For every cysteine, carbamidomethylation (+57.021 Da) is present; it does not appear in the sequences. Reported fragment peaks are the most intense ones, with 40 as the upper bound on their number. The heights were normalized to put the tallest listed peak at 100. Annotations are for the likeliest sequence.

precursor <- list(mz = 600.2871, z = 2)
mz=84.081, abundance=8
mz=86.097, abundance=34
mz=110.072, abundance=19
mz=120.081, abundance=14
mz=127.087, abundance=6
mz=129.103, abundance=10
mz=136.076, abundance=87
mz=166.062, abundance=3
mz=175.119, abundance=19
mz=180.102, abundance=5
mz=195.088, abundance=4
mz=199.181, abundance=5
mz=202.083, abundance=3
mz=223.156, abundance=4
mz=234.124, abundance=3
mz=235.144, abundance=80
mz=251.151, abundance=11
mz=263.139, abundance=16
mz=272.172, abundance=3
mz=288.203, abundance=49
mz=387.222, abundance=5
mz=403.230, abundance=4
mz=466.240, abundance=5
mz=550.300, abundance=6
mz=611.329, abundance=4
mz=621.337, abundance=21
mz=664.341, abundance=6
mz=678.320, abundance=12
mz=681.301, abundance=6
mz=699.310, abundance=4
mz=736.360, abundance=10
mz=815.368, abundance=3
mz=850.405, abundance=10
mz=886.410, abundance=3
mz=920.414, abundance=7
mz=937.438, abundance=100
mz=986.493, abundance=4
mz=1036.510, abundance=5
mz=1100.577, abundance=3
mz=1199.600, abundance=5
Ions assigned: {"y1 +R": 175.119, "y2 +L": 288.203, "y3 +D": 403.230, "y4 +F": 550.300, "y5 +A": 621.337, "y6 +D": 736.360, "y7 +N": 850.405, "y8 +S": 937.438, "y9 +V": 1036.510, "b2 +YV": 263.139, "y8-NH3": 920.414, "a2": 235.144, "internal-SN": 202.083, "immonium L/I": 86.097, "immonium F": 120.081, "immonium Y": 136.076}
Best match: YVSNDAFDLR
Probability correct: 0.99
PTMs: none; Formula: C53H78N14O18; Cleavages seen: 9 of 9; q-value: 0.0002; Measured neutral mass: 1198.560 Da

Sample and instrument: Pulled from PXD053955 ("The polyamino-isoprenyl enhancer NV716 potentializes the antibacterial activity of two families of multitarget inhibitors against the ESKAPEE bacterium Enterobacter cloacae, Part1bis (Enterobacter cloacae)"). Sample from Enterobacter cloacae. The sample: strain: ATCC 23355; material: cell lysate; extract: streptavidin enrichment of click-labelled proteins. Proteins were cut into peptides with trypsin. For these measurements the instrument was Q Exactive Plus. Charge deconvolution was applied to those fragments whose charge was readable.